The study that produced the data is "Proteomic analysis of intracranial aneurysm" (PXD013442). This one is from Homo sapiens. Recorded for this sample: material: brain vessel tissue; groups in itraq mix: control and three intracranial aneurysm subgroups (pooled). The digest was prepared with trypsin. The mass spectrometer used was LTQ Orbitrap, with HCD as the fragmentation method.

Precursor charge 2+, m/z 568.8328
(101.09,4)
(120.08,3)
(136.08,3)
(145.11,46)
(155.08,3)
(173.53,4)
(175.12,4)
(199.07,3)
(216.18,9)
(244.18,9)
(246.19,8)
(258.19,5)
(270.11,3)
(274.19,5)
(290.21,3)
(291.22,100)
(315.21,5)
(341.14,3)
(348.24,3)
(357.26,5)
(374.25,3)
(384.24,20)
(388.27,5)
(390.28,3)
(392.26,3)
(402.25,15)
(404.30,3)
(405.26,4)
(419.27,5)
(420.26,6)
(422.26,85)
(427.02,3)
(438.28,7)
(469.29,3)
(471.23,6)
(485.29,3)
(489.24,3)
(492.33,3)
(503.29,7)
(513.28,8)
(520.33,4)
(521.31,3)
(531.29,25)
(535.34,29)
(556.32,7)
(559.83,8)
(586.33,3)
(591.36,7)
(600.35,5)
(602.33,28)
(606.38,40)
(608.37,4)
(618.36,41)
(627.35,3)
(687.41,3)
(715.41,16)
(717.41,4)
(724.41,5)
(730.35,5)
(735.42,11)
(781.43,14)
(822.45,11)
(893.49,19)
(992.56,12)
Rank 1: [iTRAQ4plex]-VASEALMK[iTRAQ4plex], very high, 99%
PTMs: an iTRAQ 4-plex tag on the N-terminus and an iTRAQ 4-plex tag on K8
Molecular formula: C44[13C]6H89N11[15N]2O14S
Theoretical neutral mass: 1135.6515 Da
Explained intensity: 69%
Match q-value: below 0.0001
Source protein: Periostin (POSTN, Q15063)
Residues: 295-302
Order not shown by the fragments: none
Fragment annotation: 145.11 = cleaved tag | 216.18 = a1 | 244.18 = b1 | 274.19 = y1-NH3 | 291.22 = y1 | 315.21 = b2 | 374.25 = a3 | 384.24 = b3-H2O | 402.25 = b3 | 422.26 = y2 | 503.29 = a4 | 513.28 = b4-H2O | 531.29 = b4 | 535.34 = y3 | 559.83 = prec-H2O(2+) | 602.33 = b5 | 606.38 = y4 | 687.41 = a6 | 715.41 = b6 | 717.41 = y5-H2O | 735.42 = y5 | 822.45 = y6 | 893.49 = y7